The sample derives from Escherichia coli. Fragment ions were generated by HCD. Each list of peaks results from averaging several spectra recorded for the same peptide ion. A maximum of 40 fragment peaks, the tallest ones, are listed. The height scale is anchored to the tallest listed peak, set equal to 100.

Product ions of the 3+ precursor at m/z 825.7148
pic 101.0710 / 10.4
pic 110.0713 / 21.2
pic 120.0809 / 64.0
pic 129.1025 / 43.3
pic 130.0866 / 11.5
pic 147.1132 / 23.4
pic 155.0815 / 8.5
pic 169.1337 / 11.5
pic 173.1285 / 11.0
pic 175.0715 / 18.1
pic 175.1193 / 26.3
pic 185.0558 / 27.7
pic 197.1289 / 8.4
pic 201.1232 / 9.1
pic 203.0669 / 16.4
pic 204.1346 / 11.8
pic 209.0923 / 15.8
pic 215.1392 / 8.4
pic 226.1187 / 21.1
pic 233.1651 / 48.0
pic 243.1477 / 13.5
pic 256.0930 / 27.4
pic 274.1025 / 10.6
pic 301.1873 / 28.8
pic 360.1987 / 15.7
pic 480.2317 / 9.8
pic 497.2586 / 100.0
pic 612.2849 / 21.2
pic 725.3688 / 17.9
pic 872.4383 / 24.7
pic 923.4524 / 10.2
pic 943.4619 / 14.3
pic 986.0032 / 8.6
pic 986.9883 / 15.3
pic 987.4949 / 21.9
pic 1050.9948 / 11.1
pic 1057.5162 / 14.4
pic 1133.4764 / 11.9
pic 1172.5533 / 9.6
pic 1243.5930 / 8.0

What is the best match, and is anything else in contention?
DSATSQFFINVADNAFLDHGQR + a sodium ion in place of a proton (+21.982 Da) (site open)
Confidence: 99%

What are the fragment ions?
101.0710 is imm(Q), 110.0713 is imm(H), 120.0809 is imm(F), 175.1193 is y1, 360.1987 is y3, 480.2317 is y4-NH3, 497.2586 is y4, 612.2849 is y5, 725.3688 is y6, 872.4383 is y7, 923.4524 is y16-H2O^2, 1057.5162 is y9, 1172.5533 is y10

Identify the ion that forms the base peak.
mz=497.2586; ion=y4; description=the last 4 residues (HGQR), charge 1+

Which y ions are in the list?
y1, y3, y4, y5, y6, y7, y9 and y10.

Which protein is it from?
Peptidyl-prolyl cis-trans isomerase A (ppiA, P0AFL3), residues 121 to 142.

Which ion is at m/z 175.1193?
m/z 175.1193 = y1; the last residue (R), charge 1+.